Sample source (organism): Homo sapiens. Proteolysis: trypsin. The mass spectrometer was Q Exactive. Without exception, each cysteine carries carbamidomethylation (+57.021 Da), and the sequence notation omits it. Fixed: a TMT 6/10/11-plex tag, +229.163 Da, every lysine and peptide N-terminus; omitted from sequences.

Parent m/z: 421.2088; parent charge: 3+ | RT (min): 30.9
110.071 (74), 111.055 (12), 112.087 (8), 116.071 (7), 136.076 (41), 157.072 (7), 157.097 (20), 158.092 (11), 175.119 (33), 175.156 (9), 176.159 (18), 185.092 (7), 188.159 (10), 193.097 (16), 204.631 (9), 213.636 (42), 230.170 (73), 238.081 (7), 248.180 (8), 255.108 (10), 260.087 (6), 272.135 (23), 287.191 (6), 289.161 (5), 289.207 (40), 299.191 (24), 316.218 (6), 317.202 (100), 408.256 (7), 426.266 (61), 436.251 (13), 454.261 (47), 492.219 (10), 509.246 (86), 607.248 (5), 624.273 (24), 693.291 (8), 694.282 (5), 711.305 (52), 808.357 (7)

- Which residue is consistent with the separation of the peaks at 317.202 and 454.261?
  It works out to 137.059, which fits histidine (H) (residue mass 137.059).

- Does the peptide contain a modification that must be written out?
  None to report.

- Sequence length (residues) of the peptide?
  The peptide is 9 residues long.

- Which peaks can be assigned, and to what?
  175.12 (y1 +R) | 289.16 (y2 +N) | 509.25 (y4 +GY) | 624.27 (y5 +D) | 711.31 (y6 +S) | 808.36 (y7 +P) | 317.20 (b1 +S) | 454.26 (b2 +H) | 158.09 (y1-NH3) | 272.14 (y2-NH3) | 492.22 (y4-NH3) | 607.25 (y5-NH3) | 693.29 (y6-H2O) | 694.28 (y6-NH3) | 436.25 (b2-H2O) | 289.21 (a1) | 426.27 (a2) | 157.10 (int(PS-CO)) | 185.09 (int(PS)) | 260.09 (int(SDG)) | 110.07 (immonium H) | 112.09 (immonium R-NH3) | 136.08 (immonium Y) | 230.17 (cleaved tag)

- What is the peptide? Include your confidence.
  SHPSDGYNR
ID confidence: 0.99
Competing matches: none in contention

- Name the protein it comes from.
  Periphilin-1 (PPHLN1, Q8NEY8), residues 21 to 29.

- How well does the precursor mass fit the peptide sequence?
  Since the calculated m/z is 421.2089, the error works out to -0.3 ppm.

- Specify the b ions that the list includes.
  b1 and b2.

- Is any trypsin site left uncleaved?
  No missed sites.